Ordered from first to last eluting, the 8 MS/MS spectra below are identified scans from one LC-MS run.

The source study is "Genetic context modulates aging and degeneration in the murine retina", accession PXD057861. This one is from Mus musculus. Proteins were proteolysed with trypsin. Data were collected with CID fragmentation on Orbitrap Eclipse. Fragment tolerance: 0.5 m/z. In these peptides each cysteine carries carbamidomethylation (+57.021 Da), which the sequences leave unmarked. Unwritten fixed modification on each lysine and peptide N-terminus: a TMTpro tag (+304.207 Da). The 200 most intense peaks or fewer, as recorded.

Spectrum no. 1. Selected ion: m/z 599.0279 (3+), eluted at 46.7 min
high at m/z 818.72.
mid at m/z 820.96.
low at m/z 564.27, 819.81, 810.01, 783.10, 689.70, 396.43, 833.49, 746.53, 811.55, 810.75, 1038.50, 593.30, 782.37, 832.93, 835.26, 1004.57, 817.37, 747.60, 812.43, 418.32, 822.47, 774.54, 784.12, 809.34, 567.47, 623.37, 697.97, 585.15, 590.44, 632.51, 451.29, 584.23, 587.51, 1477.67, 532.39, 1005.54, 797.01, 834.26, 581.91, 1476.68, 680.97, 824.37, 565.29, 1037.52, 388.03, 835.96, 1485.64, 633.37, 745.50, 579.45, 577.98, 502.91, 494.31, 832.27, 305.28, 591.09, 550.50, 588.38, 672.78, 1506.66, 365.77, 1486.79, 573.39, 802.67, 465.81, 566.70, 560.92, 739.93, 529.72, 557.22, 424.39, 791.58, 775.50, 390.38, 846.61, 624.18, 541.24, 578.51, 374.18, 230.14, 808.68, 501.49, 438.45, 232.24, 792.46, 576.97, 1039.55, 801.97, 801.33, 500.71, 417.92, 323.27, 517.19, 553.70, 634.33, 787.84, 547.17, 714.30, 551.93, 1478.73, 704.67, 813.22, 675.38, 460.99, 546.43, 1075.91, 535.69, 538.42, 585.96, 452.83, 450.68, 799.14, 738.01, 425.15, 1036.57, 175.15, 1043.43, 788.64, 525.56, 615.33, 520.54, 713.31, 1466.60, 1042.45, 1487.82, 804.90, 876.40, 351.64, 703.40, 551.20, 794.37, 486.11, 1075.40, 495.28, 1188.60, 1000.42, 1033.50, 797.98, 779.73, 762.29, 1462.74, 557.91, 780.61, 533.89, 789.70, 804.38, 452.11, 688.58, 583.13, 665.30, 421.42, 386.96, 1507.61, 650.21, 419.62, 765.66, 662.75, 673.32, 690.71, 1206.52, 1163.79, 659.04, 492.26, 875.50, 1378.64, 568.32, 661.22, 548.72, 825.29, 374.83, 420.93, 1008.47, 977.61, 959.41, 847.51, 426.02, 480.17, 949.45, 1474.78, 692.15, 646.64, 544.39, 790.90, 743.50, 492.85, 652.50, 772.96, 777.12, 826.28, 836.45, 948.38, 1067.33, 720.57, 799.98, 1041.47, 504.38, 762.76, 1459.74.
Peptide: INTNQEALKR (probable)
Assigned peaks: 396.43: y4²⁺ | 593.30: precursor-H2O³⁺ | 689.70: y9²⁺ | 1004.57: b6 | 1005.54: b6 isotope

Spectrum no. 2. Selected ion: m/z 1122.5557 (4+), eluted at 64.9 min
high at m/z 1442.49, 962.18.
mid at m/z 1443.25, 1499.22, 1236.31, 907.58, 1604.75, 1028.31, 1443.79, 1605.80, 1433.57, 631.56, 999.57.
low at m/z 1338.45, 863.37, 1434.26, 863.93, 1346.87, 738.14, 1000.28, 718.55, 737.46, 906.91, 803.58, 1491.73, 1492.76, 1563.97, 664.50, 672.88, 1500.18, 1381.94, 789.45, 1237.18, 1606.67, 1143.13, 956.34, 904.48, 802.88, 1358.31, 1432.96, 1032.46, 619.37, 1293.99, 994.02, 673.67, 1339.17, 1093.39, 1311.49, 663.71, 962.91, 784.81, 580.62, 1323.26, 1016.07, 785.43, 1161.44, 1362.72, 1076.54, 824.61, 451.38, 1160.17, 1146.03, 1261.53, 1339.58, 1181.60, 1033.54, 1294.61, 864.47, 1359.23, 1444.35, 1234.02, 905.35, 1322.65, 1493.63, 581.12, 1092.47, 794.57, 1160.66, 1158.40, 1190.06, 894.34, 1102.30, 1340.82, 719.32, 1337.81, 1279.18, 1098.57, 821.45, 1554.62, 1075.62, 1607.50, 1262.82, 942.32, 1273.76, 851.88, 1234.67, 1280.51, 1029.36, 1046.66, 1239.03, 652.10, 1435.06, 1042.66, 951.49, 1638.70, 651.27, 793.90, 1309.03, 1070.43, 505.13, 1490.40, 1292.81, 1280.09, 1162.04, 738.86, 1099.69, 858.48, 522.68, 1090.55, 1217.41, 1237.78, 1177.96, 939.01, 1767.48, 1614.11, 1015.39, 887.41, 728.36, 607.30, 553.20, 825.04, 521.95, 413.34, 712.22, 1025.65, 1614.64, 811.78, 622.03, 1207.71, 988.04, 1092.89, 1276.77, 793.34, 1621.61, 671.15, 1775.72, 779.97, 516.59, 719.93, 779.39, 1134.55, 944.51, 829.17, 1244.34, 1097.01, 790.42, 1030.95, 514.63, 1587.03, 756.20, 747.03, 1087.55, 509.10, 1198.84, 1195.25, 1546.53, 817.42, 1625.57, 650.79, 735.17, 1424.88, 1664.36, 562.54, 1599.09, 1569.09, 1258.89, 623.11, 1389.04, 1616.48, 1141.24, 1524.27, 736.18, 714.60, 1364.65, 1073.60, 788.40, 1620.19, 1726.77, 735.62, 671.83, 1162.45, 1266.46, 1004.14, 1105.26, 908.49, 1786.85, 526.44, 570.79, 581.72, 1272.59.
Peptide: QADVADQQTTELPAEN(+0.98)GETENQSPASEEEKEAK (probable)
Assigned peaks: 451.38: y1 | 619.37: b3 | 631.56: b9²⁺ | 718.55: b4 | 789.45: b5 | 790.42: b5 isotope | 863.93: y10²⁺ | 904.48: b6 | 905.35: b6 isotope | 906.91: y11²⁺ | 962.18: y21³⁺ | 999.57: y22³⁺ | 1000.28: b16-H2O²⁺ | 1028.31: y13²⁺ or b17-H2O²⁺ | 1032.46: b7 | 1033.54: b7 isotope | 1160.66: b8 | 1236.31: y17²⁺ | 1261.53: b9 | 1338.45: b22²⁺ | 1358.31: y19²⁺ | 1362.72: b10 | 1433.57: y21-H2O²⁺ or y21-NH3²⁺ | 1442.49: y21²⁺ | 1491.73: b11 | 1492.76: b11 isotope | 1499.22: y22²⁺ | 1604.75: b12 | 1605.80: b12 isotope

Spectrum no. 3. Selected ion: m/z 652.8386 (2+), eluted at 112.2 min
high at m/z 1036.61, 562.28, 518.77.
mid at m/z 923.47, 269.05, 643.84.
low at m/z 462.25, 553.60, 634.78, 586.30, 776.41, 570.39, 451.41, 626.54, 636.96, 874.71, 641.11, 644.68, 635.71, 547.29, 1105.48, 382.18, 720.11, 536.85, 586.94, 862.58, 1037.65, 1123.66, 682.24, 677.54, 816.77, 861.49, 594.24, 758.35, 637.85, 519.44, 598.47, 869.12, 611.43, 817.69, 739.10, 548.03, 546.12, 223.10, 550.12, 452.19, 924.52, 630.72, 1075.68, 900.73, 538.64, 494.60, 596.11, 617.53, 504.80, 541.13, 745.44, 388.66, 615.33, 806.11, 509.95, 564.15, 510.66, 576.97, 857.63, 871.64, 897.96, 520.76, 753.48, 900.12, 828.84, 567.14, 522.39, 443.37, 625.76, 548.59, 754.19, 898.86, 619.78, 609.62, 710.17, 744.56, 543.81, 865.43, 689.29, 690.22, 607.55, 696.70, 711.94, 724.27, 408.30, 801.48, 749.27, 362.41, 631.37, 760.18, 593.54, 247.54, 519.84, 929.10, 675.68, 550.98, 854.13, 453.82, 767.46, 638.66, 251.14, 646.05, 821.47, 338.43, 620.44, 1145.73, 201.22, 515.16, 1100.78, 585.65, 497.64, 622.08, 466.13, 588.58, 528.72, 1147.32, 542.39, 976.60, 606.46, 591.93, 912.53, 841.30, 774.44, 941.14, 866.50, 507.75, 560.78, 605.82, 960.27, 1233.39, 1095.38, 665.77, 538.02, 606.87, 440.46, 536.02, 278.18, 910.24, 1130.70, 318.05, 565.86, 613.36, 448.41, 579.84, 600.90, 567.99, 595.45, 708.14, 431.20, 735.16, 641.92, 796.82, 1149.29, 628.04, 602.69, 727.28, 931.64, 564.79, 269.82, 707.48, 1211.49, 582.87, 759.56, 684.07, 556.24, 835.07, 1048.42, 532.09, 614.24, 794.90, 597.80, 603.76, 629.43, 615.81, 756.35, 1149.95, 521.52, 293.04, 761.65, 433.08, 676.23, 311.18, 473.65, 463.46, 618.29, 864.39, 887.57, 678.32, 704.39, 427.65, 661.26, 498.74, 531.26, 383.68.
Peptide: ELNDFISY (secure)
Assigned peaks: 269.05: y2 | 382.18: y3 | 519.44: a2 | 547.29: b2 | 643.84: precursor-H2O²⁺ | 776.41: b4 | 923.47: b5 | 924.52: b5 isotope | 1036.61: b6 | 1037.65: b6 isotope | 1105.48: b7-H2O | 1123.66: b7

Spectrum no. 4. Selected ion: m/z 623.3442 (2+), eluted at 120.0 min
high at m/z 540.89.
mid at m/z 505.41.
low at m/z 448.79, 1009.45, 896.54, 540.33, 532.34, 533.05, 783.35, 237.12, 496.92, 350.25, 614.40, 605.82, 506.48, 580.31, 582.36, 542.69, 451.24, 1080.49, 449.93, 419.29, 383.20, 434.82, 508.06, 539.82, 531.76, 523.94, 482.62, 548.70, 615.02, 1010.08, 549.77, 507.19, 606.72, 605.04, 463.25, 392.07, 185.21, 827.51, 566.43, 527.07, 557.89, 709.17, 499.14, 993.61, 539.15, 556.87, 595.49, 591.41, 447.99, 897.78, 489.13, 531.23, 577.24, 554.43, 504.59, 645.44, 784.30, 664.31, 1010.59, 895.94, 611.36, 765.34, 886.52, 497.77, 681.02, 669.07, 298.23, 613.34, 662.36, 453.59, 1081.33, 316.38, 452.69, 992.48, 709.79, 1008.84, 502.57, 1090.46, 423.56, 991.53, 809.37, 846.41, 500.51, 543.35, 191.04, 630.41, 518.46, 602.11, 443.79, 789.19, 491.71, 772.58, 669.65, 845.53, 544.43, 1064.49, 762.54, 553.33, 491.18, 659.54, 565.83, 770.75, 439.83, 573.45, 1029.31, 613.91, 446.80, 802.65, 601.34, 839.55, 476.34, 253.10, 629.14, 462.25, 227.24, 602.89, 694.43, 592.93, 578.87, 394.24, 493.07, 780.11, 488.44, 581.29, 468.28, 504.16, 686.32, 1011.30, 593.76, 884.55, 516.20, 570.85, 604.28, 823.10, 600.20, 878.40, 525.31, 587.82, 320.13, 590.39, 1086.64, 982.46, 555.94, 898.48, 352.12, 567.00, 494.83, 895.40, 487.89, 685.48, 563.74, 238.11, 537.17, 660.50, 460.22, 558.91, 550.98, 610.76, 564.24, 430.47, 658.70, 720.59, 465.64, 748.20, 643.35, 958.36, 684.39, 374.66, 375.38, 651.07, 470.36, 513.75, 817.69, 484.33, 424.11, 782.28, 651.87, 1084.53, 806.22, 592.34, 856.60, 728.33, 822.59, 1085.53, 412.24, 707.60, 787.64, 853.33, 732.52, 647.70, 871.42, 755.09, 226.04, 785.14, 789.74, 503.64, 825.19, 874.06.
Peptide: NYSNLLAF (probable)
Assigned peaks: 237.12: y2 | 448.79: b5²⁺ | 783.35: b4 | 784.30: b4 isotope | 896.54: b5 | 1009.45: b6

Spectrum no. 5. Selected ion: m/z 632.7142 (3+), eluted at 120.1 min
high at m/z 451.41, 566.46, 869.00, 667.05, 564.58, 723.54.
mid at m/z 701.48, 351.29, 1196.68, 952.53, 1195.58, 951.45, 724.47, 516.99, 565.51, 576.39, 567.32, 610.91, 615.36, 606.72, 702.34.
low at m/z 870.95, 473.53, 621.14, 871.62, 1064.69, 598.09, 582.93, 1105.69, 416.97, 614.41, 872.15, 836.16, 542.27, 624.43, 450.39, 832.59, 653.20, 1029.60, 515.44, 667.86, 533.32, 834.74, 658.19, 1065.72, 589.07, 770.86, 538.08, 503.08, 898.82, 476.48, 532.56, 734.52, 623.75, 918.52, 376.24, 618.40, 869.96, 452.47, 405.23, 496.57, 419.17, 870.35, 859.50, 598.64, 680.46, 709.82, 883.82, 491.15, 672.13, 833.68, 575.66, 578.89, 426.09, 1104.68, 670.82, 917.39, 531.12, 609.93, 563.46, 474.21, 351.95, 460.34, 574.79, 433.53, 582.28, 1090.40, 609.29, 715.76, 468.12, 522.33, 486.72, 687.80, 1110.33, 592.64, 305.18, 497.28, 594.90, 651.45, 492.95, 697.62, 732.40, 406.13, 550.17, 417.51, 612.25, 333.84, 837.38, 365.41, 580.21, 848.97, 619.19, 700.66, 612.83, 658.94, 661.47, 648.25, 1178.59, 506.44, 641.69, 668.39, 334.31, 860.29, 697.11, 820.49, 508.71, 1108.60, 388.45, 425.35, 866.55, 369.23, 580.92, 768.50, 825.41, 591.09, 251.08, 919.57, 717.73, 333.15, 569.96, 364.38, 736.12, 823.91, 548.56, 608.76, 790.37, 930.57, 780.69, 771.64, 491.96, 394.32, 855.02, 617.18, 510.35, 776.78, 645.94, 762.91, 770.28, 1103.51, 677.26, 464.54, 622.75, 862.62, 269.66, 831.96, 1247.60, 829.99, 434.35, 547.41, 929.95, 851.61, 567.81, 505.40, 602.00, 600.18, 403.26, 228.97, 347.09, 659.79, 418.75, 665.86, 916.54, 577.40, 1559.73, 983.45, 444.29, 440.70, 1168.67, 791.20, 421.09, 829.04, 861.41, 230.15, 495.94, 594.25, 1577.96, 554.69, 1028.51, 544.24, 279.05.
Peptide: TGIFLDLMHLK (secure)
Assigned peaks: 351.29: y3²⁺ | 416.97: y4²⁺ | 451.41: y1 | 452.47: y1 isotope | 473.53: y5²⁺ | 564.58: y2 | 565.51: y2 isotope | 576.39: b3 | 577.40: b3 isotope | 667.05: b9²⁺ | 701.48: y3 | 702.34: y3 isotope | 723.54: b4 or b10²⁺ | 832.59: y4 | 833.68: y4 isotope | 951.45: b6 | 1064.69: b7 | 1065.72: b7 isotope | 1195.58: b8

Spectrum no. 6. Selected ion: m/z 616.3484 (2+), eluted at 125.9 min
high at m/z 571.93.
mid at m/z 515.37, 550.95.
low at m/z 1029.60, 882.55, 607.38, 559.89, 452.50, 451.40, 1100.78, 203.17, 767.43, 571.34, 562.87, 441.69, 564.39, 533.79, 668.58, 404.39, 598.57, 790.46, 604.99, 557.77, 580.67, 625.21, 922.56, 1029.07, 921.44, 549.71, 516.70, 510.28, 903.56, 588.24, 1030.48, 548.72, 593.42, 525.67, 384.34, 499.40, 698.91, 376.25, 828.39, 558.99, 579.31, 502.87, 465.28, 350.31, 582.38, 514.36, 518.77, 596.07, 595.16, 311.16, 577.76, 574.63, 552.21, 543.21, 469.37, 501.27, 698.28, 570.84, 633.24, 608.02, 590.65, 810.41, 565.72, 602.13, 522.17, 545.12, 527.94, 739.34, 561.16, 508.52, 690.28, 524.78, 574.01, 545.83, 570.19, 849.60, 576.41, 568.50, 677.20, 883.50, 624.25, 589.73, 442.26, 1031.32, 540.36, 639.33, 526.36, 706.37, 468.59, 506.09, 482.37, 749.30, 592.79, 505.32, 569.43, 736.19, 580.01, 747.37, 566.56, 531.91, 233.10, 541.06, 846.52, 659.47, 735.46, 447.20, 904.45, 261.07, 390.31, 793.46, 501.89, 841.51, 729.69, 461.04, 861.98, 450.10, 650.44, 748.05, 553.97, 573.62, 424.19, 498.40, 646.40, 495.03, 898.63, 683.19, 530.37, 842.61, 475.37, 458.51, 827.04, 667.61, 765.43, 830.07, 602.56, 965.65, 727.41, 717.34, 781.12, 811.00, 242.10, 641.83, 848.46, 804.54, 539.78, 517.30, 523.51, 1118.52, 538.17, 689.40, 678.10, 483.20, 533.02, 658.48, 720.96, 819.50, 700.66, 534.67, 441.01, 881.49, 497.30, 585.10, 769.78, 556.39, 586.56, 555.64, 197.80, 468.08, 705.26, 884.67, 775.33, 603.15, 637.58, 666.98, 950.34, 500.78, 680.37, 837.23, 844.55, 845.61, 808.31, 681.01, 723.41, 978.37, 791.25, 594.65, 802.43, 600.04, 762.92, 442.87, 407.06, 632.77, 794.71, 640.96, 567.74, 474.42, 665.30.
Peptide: VTYVDFLA (probable)
Assigned peaks: 607.38: precursor-H2O²⁺ | 882.55: b5 | 883.50: b5 isotope | 1029.60: b6 | 1030.48: b6 isotope

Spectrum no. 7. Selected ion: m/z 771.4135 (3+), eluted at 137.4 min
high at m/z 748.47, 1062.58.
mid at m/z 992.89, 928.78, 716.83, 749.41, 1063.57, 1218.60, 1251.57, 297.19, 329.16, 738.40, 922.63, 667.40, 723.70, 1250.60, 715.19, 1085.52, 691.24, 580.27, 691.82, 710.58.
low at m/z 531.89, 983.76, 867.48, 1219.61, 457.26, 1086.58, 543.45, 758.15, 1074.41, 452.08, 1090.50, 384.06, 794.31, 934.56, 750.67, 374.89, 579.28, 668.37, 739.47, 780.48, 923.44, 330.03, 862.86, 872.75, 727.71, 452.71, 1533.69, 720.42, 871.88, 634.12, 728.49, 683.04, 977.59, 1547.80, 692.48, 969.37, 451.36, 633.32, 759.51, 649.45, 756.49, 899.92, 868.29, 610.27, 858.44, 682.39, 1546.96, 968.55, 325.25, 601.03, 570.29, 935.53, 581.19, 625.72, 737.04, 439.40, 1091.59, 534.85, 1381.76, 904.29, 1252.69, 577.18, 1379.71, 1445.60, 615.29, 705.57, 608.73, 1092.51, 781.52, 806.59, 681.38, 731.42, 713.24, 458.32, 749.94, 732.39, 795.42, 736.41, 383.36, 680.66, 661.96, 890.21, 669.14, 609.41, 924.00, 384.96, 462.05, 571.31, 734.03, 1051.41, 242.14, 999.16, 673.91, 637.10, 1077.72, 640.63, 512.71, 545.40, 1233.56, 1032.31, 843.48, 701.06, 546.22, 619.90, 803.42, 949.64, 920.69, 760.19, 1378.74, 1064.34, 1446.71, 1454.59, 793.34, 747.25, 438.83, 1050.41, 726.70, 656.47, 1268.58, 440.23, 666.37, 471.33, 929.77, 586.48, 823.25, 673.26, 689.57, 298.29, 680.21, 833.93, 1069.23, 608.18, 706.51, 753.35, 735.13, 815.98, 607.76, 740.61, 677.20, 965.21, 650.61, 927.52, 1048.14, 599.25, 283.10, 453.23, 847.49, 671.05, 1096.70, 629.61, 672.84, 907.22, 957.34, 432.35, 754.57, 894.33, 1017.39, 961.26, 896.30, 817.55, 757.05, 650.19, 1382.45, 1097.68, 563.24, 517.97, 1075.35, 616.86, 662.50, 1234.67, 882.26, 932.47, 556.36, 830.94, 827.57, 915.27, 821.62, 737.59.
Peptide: FQSVPAQPGQTSPLLQYF (secure)
Assigned peaks: 329.16: y2 | 457.26: y3 | 458.32: y3 isotope | 531.89: b7²⁺ | 570.29: y4 | 580.27: b2 | 581.19: b2 isotope | 667.40: b3 | 668.37: b3 isotope | 723.70: b11²⁺ | 738.40: a4 | 748.47: b4-H2O | 749.41: b4-H2O isotope | 758.15: b12-H2O²⁺ | 780.48: y6 | 781.52: y6 isotope | 867.48: y7 | 868.29: y7 isotope | 928.78: b15²⁺ | 934.56: b6 | 935.53: b6 isotope | 968.55: y8 | 983.76: b16-H2O²⁺ | 992.89: b16²⁺ | 1062.58: b7 | 1063.57: b7 isotope | 1074.41: b17²⁺ | 1250.60: y11 | 1378.74: y12

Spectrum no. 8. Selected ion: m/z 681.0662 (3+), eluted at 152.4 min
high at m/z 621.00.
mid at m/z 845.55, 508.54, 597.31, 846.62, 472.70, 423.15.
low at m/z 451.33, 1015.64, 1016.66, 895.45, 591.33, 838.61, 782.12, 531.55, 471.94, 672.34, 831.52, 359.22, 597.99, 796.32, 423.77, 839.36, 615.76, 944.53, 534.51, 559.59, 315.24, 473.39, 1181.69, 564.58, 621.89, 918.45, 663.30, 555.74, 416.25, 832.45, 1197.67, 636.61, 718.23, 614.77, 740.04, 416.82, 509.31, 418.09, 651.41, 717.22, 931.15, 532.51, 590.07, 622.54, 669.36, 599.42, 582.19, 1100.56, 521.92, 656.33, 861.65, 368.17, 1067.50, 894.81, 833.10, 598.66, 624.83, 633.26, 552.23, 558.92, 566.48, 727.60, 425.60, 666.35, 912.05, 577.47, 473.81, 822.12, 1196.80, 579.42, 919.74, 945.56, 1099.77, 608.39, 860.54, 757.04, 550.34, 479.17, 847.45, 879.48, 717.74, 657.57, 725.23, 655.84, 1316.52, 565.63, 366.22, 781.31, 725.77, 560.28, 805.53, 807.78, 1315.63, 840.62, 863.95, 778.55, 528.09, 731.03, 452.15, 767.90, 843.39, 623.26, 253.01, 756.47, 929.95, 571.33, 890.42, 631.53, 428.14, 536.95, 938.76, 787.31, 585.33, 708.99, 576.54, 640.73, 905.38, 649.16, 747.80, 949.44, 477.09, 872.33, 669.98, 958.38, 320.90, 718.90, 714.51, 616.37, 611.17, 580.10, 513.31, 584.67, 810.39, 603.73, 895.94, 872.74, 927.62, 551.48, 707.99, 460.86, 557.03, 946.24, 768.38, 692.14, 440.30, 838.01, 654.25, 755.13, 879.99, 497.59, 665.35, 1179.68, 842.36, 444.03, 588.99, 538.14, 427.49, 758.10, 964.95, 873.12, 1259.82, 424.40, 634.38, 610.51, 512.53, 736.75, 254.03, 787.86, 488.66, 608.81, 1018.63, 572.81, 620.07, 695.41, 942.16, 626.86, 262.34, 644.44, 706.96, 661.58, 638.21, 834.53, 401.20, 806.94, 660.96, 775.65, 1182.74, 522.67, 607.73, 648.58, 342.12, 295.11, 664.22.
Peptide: LIWQPPAAPNGIILAY (probable)
Assigned peaks: 359.22: b3²⁺ | 471.94: b5²⁺ | 479.17: y4 | 531.55: b2 | 532.51: b2 isotope | 591.33: b8²⁺ | 782.12: b12²⁺ | 838.61: b13²⁺ | 845.55: b4 | 846.62: b4 isotope | 860.54: y8 | 895.45: b14²⁺ | 1181.69: b8 | 1182.74: b8 isotope | 1196.80: y12